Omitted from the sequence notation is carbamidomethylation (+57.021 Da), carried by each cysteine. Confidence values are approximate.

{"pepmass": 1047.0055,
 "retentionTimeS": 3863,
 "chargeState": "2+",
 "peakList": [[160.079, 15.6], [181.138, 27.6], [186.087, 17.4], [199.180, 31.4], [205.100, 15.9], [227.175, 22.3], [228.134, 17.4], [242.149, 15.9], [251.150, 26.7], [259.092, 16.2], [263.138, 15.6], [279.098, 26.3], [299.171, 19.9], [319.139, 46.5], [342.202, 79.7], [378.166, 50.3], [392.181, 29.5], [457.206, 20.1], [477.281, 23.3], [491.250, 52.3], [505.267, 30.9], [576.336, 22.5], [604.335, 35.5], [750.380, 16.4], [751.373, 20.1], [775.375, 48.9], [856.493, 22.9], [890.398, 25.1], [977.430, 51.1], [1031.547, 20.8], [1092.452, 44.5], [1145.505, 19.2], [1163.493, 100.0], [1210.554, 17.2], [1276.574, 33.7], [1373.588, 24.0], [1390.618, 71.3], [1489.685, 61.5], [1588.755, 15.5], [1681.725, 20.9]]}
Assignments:
| m/z | ion |
|---|---|
| 319.139 | y2 |
| 775.375 | y7 |
| 890.398 | y8 |
| 977.430 | y9 |
| 1092.452 | y10 |
| 1163.493 | y11 |
| 1276.574 | y12 |
| 1390.618 | y13 |
| 1489.685 | y14 |
| 1588.755 | y15 |
| 227.175 | b2 |
| 342.202 | b3 |
| 505.267 | b4 |
| 604.335 | b5 |
| 1373.588 | y13-NH3 |
| 199.180 | a2 |
| 576.336 | a5 |
| 228.134 | internal NI |
| 251.150 | internal LH |
| 263.138 | internal YV |
| 279.098 | internal DY |
| 299.171 | internal NIA |
| 378.166 | internal DYV |
| 392.181 | internal LDY |
| 491.250 | internal LDYV |
Likeliest peptide: LLDYVVNIADSN(deam)GNTALHY 90%
PTMs: deamidation on N12
Elemental formula: C93H141N23O32
Monoisotopic mass: 2092.0113 Da
Explained intensity: 77%
Bond coverage: 12 of 18
Taxon: Homo sapiens

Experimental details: The sample originates from Homo sapiens. The sample: strain: HCA2-hTert; material: primary fibroblasts; genotype: ATG5 knockout; treatment: heavy SILAC labeling (13C6 Arg, 13C6 Lys); time: 4 days of labeling; medium: SILAC MEM with 15% dialyzed FBS; setting: confluent quiescent culture; fraction: 4. Fragmentation technique: HCD.